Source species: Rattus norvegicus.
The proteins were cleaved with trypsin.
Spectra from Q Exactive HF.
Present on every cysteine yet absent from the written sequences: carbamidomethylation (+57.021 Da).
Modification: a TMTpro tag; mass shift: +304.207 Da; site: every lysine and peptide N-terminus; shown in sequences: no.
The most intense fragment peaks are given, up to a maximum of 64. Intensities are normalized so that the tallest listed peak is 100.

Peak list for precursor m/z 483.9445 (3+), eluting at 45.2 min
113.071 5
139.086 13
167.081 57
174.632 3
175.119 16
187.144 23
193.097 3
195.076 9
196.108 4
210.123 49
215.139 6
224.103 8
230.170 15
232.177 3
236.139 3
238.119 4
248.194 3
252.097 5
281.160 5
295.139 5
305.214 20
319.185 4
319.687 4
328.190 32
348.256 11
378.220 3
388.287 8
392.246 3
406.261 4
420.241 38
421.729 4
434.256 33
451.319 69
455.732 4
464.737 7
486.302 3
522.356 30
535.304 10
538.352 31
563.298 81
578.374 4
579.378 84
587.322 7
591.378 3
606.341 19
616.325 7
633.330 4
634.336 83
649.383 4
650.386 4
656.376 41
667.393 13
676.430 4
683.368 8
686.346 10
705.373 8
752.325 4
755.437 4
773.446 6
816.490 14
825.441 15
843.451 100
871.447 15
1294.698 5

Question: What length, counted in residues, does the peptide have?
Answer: Residues: 9.

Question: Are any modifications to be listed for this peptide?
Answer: Yes, it has dehydration on S5.

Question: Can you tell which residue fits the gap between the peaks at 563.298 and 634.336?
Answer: Gap of 71.038 observed, consistent with residue mass 71.037 for alanine (A).

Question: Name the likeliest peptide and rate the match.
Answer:
#1 EEAAS(-18.01)PGAK (0.90)

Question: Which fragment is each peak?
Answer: 451.319 (y1) | 522.356 (y2) | 579.378 (y3) | 676.430 (y4) | 816.490 (y6) | 434.256 (b1) | 563.298 (b2) | 634.336 (b3) | 705.373 (b4) | 871.447 (b6) | 616.325 (b3-H2O) | 406.261 (a1) | 535.304 (a2) | 606.341 (a3) | 843.451 (a6) | 139.086 (int(S(-18.01)P-CO)) | 167.081 (int(S(-18.01)P)) | 224.103 (int(S(-18.01)PG)) | 238.119 (int(AS(-18.01)P)) | 295.139 (int(AS(-18.01)PG)) | 305.214 (intact tag)

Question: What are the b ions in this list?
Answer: b1, b2, b3, b4 and b6.

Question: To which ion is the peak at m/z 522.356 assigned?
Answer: m/z 522.356 is assigned as y2, that is, the last 2 residues (AK), charge 1+.

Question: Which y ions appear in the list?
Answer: y1, y2, y3, y4 and y6.

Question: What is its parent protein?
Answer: Transcription factor 20 (Tcf20, A0A8I5YBI4), residues 612 to 620.